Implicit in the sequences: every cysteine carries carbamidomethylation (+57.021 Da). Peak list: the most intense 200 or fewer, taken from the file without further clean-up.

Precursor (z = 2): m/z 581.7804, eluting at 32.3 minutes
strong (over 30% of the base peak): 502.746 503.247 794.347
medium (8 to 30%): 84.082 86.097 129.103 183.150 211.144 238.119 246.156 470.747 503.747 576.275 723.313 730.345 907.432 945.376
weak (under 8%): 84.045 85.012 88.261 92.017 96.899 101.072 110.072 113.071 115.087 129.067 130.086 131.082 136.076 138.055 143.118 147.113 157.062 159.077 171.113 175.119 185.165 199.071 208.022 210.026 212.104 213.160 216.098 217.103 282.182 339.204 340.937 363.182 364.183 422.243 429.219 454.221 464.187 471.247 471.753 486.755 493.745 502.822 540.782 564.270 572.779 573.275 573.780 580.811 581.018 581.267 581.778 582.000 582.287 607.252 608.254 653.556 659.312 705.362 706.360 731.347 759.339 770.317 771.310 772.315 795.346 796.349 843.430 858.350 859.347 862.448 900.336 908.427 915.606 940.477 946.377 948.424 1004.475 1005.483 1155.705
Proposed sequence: GTPLAM[Oxidation]SNEAR [99%]
Molecular formula: C46H79N15O18S
Precursor mass error: +1.2 ppm
Matched intensity: 67%
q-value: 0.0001
Order not shown by the fragments: G1-T2, S7-E9
Interpreted peaks: 502.746 [y(9)²⁺]; 503.247 [y(9)²⁺ 13C]; 794.347 [y(7)]; 183.150 [int(PL-CO)]; 730.345 [y(7)-CH4SO]; 211.144 [int(PL)]; 470.747 [y(9)-CH4SO²⁺]; 246.156 [y(2)]; 907.432 [y(8)]; 723.313 [y(6)]; 576.275 [y(5)]; 238.119 [b(3)-H2O]; 503.747 [y(9)²⁺ 13C2]; 86.097 [Imm-L/I]; 581.778 [p²⁺]; 908.427 [y(8) 13C]; 572.779 [p-H2O²⁺]; 131.082 [a(2)]; 175.119 [y(1)]; 84.045 [Imm-E-H2O]; 795.346 [y(7) 13C]; 159.077 [b(2)]; 659.312 [y(6)-CH4SO]; 471.247 [y(9)-CH4SO²⁺ 13C]; 282.182 [int(PLA)]; 493.745 [y(9)-H2O²⁺]; 454.221 [y(8)²⁺]; 731.347 [y(7)-CH4SO 13C]; 796.349 [y(7) 13C2]; 843.430 [y(8)-CH4SO]; 471.753 [y(9)-CH4SO²⁺ 13C2]; 422.243 [b(5)-H2O]; 429.219 [int(PLAM[Oxidation])]

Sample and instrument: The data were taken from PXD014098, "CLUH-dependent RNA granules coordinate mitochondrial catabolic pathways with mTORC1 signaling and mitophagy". The analysed material came from Mus musculus. Sample details: material: primary hepatocytes; genotype: liver-specific Cluh knockout. The sample was digested using trypsin. Measured on Q Exactive (HCD).